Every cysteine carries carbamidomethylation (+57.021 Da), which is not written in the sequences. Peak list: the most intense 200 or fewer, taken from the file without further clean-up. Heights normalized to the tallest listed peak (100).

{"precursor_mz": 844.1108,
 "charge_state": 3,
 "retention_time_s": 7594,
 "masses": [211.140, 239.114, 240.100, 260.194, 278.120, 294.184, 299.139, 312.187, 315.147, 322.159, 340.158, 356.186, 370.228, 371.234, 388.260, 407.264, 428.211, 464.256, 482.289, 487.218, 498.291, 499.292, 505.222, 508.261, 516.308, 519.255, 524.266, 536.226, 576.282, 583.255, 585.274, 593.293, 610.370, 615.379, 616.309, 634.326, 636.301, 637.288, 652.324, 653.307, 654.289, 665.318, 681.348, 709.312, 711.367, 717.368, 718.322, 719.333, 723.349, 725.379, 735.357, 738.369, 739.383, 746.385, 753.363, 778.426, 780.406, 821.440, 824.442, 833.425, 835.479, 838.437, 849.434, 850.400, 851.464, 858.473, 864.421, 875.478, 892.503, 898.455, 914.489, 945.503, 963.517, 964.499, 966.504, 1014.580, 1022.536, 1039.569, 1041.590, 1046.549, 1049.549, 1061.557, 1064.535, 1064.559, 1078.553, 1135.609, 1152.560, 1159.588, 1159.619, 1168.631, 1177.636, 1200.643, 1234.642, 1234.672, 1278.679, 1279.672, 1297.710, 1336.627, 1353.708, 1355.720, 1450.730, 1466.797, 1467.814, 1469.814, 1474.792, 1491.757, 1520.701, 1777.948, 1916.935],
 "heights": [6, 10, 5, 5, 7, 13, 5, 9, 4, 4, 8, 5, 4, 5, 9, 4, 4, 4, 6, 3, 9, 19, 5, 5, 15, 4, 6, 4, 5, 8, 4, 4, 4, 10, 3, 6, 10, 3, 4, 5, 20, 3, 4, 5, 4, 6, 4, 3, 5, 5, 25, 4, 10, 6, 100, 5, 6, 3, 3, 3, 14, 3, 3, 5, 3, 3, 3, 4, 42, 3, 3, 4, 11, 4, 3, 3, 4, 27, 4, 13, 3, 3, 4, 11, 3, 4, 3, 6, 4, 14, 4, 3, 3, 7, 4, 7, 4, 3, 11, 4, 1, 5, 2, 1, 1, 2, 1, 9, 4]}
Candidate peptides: {"THTQDAVPLTLGQEFGGYVQQIK": 0.99}
Share of listed intensity explained: 55% | Bonds covered: 16 of 22 | Neutral mass: 2529.311 Da | Stretches of unproven order: T1-H2, Q4-D5, L9-T10, Q13-E14, G17-Y18, I22-K23
Peaks accounted for: 239.11 [b2] | 260.19 [y2] | 340.16 [b3] | 371.23 [y3-17] | 388.26 [y3] | 499.29 [y4-17] | 516.31 [y4] | 519.26 [int YVQQ] | 524.27 [b10-17^2] | 576.28 [y10-17^2] | 583.26 [b5] | 615.38 [y5] | 654.29 [b6] | 725.38 [y13-17^2] | 735.36 [b7-18] | 746.39 [b14^2] | 753.36 [b7] | 835.48 [y7] | 838.44 [parent-17^3] | 850.40 [b8] | 875.48 [y8-17] | 892.50 [y8] | 1022.54 [y9-17] | 1039.57 [y9] | 1046.55 [b10-18] | 1064.54 [b10] | 1159.62 [b11-18] | 1177.64 [b11] | 1234.64 [b12] | 1278.68 [y11-18] | 1336.63 [y12-17] | 1353.71 [y12] | 1466.80 [y13] | 1491.76 [b14] | 1777.95 [y16]

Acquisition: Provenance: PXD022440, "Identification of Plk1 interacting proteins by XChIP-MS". The analysed material came from Xenopus laevis. Proteins were digested with trypsin. Mass spectrometer used: TripleTOF 4600.